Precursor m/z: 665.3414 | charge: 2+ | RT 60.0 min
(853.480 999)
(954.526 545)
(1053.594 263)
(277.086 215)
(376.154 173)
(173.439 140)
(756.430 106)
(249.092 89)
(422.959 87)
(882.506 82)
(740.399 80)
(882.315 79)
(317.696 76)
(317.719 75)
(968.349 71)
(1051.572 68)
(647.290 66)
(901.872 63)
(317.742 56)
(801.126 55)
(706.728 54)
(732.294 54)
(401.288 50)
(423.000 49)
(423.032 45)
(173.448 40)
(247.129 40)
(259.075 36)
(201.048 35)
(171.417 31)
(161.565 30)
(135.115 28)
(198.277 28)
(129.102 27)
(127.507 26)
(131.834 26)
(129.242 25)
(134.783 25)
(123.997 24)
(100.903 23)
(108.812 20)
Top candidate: M(ox)EVTPPEELRL
Certainty: confident
Modified residues: oxidation on M1
Molecular formula: C57H96N14O20S
Calculated mass: 1328.6646 Da
Intensity explained: 60%
Cleavages seen: 5 of 10
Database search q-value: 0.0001
Taxon: Homo sapiens
Precursor neutral mass: 1328.668 Da
Order not fixed by the main ion series: M1-E2, P6-E8, L9-L11
Fragment assignments:
a2+: 249.092
b2-H2O+: 259.075
b2+: 277.086
b3+: 376.154
y3+: 401.288
y6+: 756.430
y7+: 853.480
y8+: 954.526
y9+: 1053.594

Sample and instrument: The sample was prepared from Homo sapiens. HLA class I immunopeptidome of a patient-derived epithelioid mesothelioma cell line, explored to find candidate tumor antigens (cancer testis antigens, endogenous retrovirus-derived and modified peptides) for vaccines. HLA-I peptides were immunoprecipitated from one cell line and fractionated into 10 pooled RP-HPLC fractions, each analysed by LC-MS/MS. The experiment did not involve protease digestion of the sample. Spectra were acquired on Orbitrap Fusion.